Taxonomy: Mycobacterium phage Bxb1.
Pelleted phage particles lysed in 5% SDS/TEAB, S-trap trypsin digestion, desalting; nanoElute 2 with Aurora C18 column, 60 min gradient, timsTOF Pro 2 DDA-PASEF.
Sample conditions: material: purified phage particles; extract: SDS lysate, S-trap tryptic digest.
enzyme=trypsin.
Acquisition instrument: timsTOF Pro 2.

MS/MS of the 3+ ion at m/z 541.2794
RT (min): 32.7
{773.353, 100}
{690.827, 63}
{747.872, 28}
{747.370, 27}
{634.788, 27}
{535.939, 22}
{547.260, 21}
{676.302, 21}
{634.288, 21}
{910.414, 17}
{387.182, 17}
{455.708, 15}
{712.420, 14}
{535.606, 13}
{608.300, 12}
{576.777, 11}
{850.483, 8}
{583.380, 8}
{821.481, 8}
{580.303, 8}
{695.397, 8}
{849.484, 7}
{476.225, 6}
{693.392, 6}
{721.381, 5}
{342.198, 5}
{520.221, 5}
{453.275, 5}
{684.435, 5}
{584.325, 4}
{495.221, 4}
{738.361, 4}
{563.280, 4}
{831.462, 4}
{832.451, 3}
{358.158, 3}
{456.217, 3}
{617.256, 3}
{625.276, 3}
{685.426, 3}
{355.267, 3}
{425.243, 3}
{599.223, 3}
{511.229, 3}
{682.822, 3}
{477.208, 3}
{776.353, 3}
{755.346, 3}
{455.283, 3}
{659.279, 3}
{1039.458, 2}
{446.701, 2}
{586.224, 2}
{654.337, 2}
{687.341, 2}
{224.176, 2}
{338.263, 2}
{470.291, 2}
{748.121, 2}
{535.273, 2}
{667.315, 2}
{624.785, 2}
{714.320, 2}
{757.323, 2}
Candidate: KLIDLEHPEAWDR
Assignment confidence: 99%
Modifications: none
Formula: C73H112N20O22
Share of listed intensity explained: 84%
Backbone bonds with an ion: 10 of 12
From protein: Major tail protein (19, Q9B0A2)
Protein positions: 32-44
Taxon: Mycobacterium phage
Precursor neutral mass: 1620.816 Da
Residues whose order the peaks leave open: W11-R13
Peak assignments:
| m/z | ion |
|---|---|
| 773.353 | y(6) |
| 690.827 | y(11)(2+) |
| 747.872 | y(12)(2+) M+1 |
| 747.370 | y(12)(2+) |
| 634.788 | y(10)(2+) M+1 |
| 535.939 | precursor-17(3+) M+1 |
| 547.260 | y(4) |
| 676.302 | y(5) |
| 634.288 | y(10)(2+) |
| 910.414 | y(7) |
| 387.182 | y(6)(2+) |
| 455.708 | y(7)(2+) |
| 712.420 | b(6) |
| 535.606 | precursor-17(3+) |
| 576.777 | y(9)(2+) |
| 583.380 | b(5) |
| 821.481 | a(7) |
| 695.397 | b(6)-17 |
| 849.484 | b(7) |
| 476.225 | y(3) |
| 342.198 | LID internal |
| 453.275 | b(4)-17 |
| 495.221 | DLEH internal |
| 738.361 | y(12)-18(2+) |
| 831.462 | b(7)-18 |
| 832.451 | b(7)-17 |
| 358.158 | DLE internal |
| 625.276 | y(10)-18(2+) |
| 355.267 | b(3) |
| 425.243 | b(7)(2+) |
| 511.229 | y(8)-18(2+) |
| 755.346 | y(6)-18 |
| 455.283 | LIDL internal |
| 659.279 | y(5)-17 |
| 1039.458 | y(8) |
| 446.701 | y(7)-18(2+) |
| 224.176 | b(2)-18 |
| 470.291 | b(4) |
| 535.273 | precursor-18(3+) |